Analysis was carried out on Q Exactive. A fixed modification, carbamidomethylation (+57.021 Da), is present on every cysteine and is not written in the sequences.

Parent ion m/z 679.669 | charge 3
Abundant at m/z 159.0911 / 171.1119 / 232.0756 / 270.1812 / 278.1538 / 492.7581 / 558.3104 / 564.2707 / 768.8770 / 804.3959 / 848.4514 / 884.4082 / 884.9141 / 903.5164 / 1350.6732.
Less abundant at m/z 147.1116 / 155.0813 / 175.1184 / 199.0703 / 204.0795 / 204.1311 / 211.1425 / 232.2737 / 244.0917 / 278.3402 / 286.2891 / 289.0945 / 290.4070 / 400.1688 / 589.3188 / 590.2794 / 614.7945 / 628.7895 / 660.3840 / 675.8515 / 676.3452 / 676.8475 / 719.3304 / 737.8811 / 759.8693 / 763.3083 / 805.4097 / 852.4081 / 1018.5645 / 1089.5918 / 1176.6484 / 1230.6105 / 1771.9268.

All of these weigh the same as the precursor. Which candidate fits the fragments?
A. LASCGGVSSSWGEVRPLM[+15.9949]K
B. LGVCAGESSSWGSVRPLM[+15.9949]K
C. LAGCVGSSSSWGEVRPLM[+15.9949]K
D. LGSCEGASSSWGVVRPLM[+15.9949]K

Choice B, LGVCAGESSSWGSVRPLM[+15.9949]K.

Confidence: 0.99
Assigned peaks: 147.11 is y1 | 660.38 is y5 | 903.52 is y8 | 1089.59 is y9 | 1176.65 is y10 | 1350.67 is y12 | 675.85 is y12++ | 768.88 is y14++ | 804.40 is y15++ | 884.41 is y16++ | 171.11 is b2 | 270.18 is b3 | 759.87 is y14-H2O++ | 852.41 is y16-CH4SO++ | 289.09 is int CAG | 159.09 is imm. W | 676.35 is y12++ iso1 | 676.85 is y12++ iso2 | 884.91 is y16++ iso1